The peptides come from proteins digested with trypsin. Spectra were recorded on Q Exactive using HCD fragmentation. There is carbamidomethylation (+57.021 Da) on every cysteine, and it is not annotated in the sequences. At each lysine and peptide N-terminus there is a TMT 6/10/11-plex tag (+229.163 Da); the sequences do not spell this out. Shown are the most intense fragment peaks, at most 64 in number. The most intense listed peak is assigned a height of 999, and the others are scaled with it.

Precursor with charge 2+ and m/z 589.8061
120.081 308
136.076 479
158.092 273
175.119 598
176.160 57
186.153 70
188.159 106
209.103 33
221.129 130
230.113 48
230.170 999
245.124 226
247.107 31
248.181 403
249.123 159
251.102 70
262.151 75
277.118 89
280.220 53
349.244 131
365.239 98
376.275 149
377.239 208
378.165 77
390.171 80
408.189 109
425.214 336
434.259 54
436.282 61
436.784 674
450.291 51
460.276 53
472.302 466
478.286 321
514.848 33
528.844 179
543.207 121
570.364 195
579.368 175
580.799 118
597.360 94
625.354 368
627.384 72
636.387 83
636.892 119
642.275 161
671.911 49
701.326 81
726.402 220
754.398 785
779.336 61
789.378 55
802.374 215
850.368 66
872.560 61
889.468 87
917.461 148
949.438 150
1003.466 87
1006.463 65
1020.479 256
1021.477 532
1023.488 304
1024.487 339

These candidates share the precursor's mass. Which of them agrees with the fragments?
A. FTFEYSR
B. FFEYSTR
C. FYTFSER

(A)

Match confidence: 99%
Fragment ions:
230.170 → cleaved tag
754.398 → b4
175.119 → y1
136.076 → Y immonium
625.354 → b3
425.214 → y3
478.286 → b2
120.081 → F immonium
158.092 → y1-NH3
245.124 → y2-NH3
726.402 → a4
802.374 → y6
377.239 → b1
249.123 → int. TF
917.461 → b5
349.244 → a1
221.129 → int. TF-CO
580.799 → p-H2O^2
408.189 → y3-NH3
597.360 → a3
277.118 → int. FE
889.468 → a5
701.326 → y5
378.165 → int. TFE
262.151 → y2
251.102 → int. YS
460.276 → b2-H2O
450.291 → a2